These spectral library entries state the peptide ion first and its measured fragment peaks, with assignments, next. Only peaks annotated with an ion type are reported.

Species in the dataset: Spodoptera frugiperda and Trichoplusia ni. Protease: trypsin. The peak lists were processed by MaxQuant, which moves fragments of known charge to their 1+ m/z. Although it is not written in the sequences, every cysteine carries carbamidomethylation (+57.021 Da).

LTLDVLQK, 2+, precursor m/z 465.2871
  [129.102, 0.29] y1-H2O+
  [130.086, 0.19] y1-NH3+
  [147.113, 0.29] y1+
  [187.109, 0.08] internal DV-CO
  [187.144, 1.00] a2+
  [197.128, 0.27] b2-H2O+
  [215.104, 0.11] internal DV
  [215.139, 0.47] b2+
  [229.118, 0.10] internal LD
  [242.150, 0.18] internal LQ
  [257.161, 0.22] y2-H2O+
  [258.145, 0.40] y2-NH3+
  [275.171, 0.31] y2+
  [328.187, 0.40] internal LDV
  [330.165, 0.18] internal TLD
  [388.255, 0.31] y3+
  [429.233, 0.11] internal TLDV
  [487.324, 0.26] y4+
  [602.351, 0.33] y5+
  [715.436, 0.43] y6+
  [816.485, 0.32] y7+
Certainty: confident, 99%

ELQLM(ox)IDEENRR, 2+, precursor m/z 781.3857
  [175.119, 0.66] y1+
  [215.139, 0.33] a2+
  [225.123, 0.23] b2-H2O+
  [243.133, 0.11] b2+
  [353.182, 0.56] b3-H2O+
  [371.193, 0.44] b3+
  [374.214, 0.14] internal LM(ox)I
  [445.263, 0.15] y3+
  [484.276, 0.11] b4+
  [686.323, 0.18] y5-NH3+
  [703.348, 0.81] y5+
  [801.347, 0.27] y6-NH3+
  [914.431, 0.23] y7-NH3+
  [1014.496, 0.22] y8-CH4SO+
  [1127.581, 0.24] y9-CH4SO+
  [1255.636, 0.25] y10-CH4SO+
  [1368.719, 0.44] y11-CH4SO+
  [1561.763, 1.00] prec+
Certainty: confident, 99%

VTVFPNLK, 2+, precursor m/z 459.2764
  [120.081, 1.00] imm(F)
  [129.102, 0.32] y1-H2O+
  [130.086, 0.21] y1-NH3+
  [147.113, 0.30] y1+
  [173.128, 0.50] a2+
  [183.113, 0.18] b2-H2O+
  [201.123, 0.28] b2+
  [325.186, 0.16] internal PNL
  [471.293, 0.59] y4+
  [618.359, 0.26] y5+
Certainty: fairly confident, 95%

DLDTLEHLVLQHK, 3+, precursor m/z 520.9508
  [110.072, 0.27] imm(H)
  [129.102, 0.07] y1-H2O+
  [130.086, 0.05] y1-NH3+
  [147.113, 0.08] y1+
  [201.123, 1.00] a2+
  [217.082, 0.05] internal DT
  [229.118, 0.10] b2+
  [249.098, 0.03] internal EH-H2O
  [251.151, 0.04] internal HL
  [266.161, 0.07] y2-H2O+
  [267.109, 0.04] internal EH
  [284.172, 0.11] y2+
  [380.192, 0.03] internal LEH
  [525.314, 0.06] y4+
  [624.384, 0.07] y5+
  [737.465, 0.06] y6+
  [874.524, 0.13] y7+
  [985.554, 0.03] y8-H2O+
  [1003.568, 0.05] y8+
  [1217.708, 0.04] y10+
  [1314.712, 0.04] y11-H2O+
  [1332.727, 0.07] y11+
Certainty: confident, 99%

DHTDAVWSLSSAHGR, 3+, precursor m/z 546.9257
  [110.072, 0.30] imm(H)
  [159.092, 0.92] imm(W)
  [175.119, 0.60] y1+
  [232.140, 0.14] y2+
  [253.093, 0.53] b2+
  [288.119, 0.11] internal TDA
  [369.199, 0.17] y3+
  [440.238, 0.16] y4+
  [469.167, 0.15] b4+
  [522.193, 0.13] b5-H2O+
  [527.269, 0.41] y5+
  [540.204, 0.39] b5+
  [611.279, 0.11] a6+
  [614.300, 1.00] y6+
  [621.262, 0.16] b6-H2O+
  [639.272, 0.47] b6+
  [727.384, 0.28] y7+
  [814.419, 0.48] y8+
  [894.374, 0.11] b8-H2O+
  [1000.497, 0.12] y9+
Certainty: confident, 99%

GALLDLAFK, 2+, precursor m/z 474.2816
  [120.081, 1.00] imm(F)
  [129.066, 0.09] b2+
  [129.102, 0.18] y1-H2O+
  [147.113, 0.15] y1+
  [242.149, 0.12] b3+
  [294.181, 0.26] y2+
  [300.154, 0.15] internal DLA
  [342.202, 0.16] internal LLD
  [365.217, 0.12] y3+
  [478.302, 0.10] y4+
  [593.330, 0.25] y5+
  [706.412, 0.26] y6+
Certainty: confident, 99%